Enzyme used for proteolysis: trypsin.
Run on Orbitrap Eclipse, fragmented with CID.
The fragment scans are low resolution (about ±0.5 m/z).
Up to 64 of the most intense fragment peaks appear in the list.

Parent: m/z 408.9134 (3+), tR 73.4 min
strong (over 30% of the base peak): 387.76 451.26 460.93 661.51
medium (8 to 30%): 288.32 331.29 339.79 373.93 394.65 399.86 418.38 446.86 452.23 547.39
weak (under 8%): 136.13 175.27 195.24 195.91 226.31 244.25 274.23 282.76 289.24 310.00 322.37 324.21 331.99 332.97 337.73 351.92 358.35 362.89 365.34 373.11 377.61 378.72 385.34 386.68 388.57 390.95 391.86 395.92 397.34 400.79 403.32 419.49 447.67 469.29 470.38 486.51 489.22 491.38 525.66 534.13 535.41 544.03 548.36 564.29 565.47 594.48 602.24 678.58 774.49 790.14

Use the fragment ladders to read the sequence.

The precursor ion (m/z 408.9134, charge 3+) has a neutral mass of 1223.718 Da.

y-ion ladder, read starting at the C-terminus, from H2O plus a proton (19.018):
y1 175.27: +156.25 = R
y2 288.32: +113.05 = L/I
y3 451.26: +162.94 = Y
y4 564.29: +113.03 = L/I
y5 678.58: +114.29 = N
Mass difference, last y ion to MH+: 546.15 = possibly E + L/I, or N + Q, after taking off the terminal +304.21

b fragments, read from the N-terminus, starting with one proton (1.007):
b1 418.38: +417.37 = L/I with the terminal +304.21
b2 547.39: +129.01 = E
b3 661.51: +114.12 = N
b4 774.49: +112.98 = L/I
Step from the final b ion to the whole peptide (MH+ - H2O): 432.23 = perhaps K(+304.21)

The peptide in the match is (tmtpro)-IENIYLR, at 1223.720 Da by calculation. Telling L from I takes more than these masses.

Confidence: secure
Peak labels:
451.26 y3
387.76 b4++
661.51 b3
288.32 y2
452.23 y3 13C
331.29 b3++ or y5-NH3++
418.38 b1
339.79 y5++
547.39 b2
564.29 y4
282.76 y4++
678.58 y5
565.47 y4 13C
136.13 imm. Y
774.49 b4
175.27 y1
419.49 b1 13C
548.36 b2 13C